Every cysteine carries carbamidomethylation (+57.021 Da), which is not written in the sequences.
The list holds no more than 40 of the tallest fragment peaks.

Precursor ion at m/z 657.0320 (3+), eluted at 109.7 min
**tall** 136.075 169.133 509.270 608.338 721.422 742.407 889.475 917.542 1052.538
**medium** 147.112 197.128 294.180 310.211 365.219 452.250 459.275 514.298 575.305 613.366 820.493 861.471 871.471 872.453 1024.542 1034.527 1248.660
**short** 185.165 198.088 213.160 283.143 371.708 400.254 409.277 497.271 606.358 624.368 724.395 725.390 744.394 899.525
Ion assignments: 147.112 (y1); 294.180 (y2); 365.219 (y3); 452.250 (y4); 509.270 (y5); 608.338 (y6); 721.422 (y7); 820.493 (y8); 917.542 (y9); 459.275 (y9^2); 400.254 (b4); 514.298 (b5); 613.366 (b6); 742.407 (b7); 371.708 (b7^2); 889.475 (b8); 1052.538 (b9); 575.305 (b10^2); 1248.660 (b11); 899.525 (y9-H2O); 497.271 (b5-NH3); 724.395 (b7-H2O); 871.471 (b8-H2O); 872.453 (b8-NH3); 1034.527 (b9-H2O); 1024.542 (a9); 169.133 (internal-PV-CO); 185.165 (internal-VL-CO); 197.128 (internal-PV); 213.160 (internal-VL); 310.211 (internal-PVL); 409.277 (internal-PVLV); 136.075 (immonium Y)
Best match: KGTLNVEFYPVLVGSAFK
Estimated confidence: very high, 99%
Matched intensity: 96%; Bonds covered: 14 of 17; Protein's organism: Bacillus atrophaeus; Order taken from the database: K1-L4

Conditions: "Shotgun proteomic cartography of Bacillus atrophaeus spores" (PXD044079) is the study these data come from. The specimen is from Bacillus atrophaeus ATCC 9372. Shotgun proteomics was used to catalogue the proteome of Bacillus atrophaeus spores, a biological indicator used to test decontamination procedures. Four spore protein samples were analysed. Conditions of this sample: strain: ATCC 9372; material: spores; extract: SDS-PAGE single band, trypsin digest. Proteins were digested with trypsin. Which instrument? Q Exactive HF.